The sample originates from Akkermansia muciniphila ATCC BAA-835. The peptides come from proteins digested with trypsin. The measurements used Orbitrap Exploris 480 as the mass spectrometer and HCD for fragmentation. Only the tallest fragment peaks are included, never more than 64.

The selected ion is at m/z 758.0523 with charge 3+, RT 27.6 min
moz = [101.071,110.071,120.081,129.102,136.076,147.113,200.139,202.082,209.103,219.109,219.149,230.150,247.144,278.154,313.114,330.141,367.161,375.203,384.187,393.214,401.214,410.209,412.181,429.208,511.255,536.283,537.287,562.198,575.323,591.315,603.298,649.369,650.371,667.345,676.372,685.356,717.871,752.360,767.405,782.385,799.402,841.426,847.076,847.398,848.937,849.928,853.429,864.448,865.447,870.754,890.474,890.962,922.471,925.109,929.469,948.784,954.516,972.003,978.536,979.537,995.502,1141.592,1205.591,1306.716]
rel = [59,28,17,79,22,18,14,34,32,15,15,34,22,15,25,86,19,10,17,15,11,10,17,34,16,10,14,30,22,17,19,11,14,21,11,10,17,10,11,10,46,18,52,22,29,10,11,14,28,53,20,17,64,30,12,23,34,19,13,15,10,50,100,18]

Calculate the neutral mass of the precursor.
A neutral mass of 2271.135 Da follows from (m/z − 1.00728) × 3.

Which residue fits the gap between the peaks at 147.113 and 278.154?
Gap of 131.041 observed, consistent with residue mass 131.040 for methionine (M).

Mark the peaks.
y1 at 147.113, y2 at 278.154, y5 at 575.323, y6 at 676.372, y11 at 1205.591, y11++ at 603.298, y12++ at 667.345, y13++ at 717.871, y14++ at 799.402, y15++ at 848.937, y16++ at 922.471, y17++ at 972.003, b2 at 202.082, b3 at 330.141, b4 at 429.208, y1-H2O at 129.102, y11-CH4SO at 1141.592, y14-CH4SO++ at 767.405, y16-CH4SO++ at 890.474, b3-NH3 at 313.114, b4-NH3 at 412.181, a4 at 401.214, internal QVF at 375.203, internal YTK at 393.214, internal FVY at 410.209, internal FVYT at 511.255, immonium Q at 101.071, immonium F at 120.081, immonium Y at 136.076

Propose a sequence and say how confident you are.
SNQVFVYTKPGM(ox)DITPTVMK
P(correct): 95%

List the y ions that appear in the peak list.
y1, y2, y5, y6, y11, y12, y13, y14, y15, y16 and y17.